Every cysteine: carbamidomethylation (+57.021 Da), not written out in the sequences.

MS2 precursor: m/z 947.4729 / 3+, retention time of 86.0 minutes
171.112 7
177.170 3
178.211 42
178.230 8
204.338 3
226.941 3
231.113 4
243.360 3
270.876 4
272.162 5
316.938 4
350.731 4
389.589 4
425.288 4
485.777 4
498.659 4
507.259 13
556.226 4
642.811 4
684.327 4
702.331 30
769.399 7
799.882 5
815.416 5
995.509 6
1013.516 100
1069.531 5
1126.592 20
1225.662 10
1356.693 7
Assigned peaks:
702.331,y6
815.416,y7
1013.516,y9
507.259,y9 2+
1126.592,y10
1225.662,y11
1356.693,y12
171.112,b2
272.162,b3
769.399,b7
684.327,y6-H2O
995.509,y9-H2O
556.226,internal PEEEA
Call: VATPVDWK[GG]DGDSVMVLPTIPEEEAK
ID confidence: 90%
Modifications: a diglycine remnant of ubiquitin on K8; Molecular formula: C125H198N30O43S; Precursor error: +0.7 ppm; Explained intensity: 67%; Source protein: Peroxiredoxin-6 (PRDX6, P30041); Measured neutral mass: 2839.397 Da; Residues the ladder does not order: V1-A2, P4-W7, K8-V13, P17-T18, P20-K25

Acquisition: The sample was taken from Homo sapiens. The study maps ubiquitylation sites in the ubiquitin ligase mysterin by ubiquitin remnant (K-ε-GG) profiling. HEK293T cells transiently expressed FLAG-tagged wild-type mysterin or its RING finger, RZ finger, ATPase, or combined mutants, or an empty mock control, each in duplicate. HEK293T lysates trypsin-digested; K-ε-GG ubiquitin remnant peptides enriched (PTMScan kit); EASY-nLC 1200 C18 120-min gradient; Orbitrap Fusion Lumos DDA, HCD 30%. Experimental condition: strain: HEK293T; material: cells; genotype: mysterin RZ finger mutant (H4509A) overexpression; extract: K-ε-GG ubiquitin remnant peptide enrichment. Proteolysis: trypsin. Fragmentation: HCD; instrument: Orbitrap Fusion Lumos.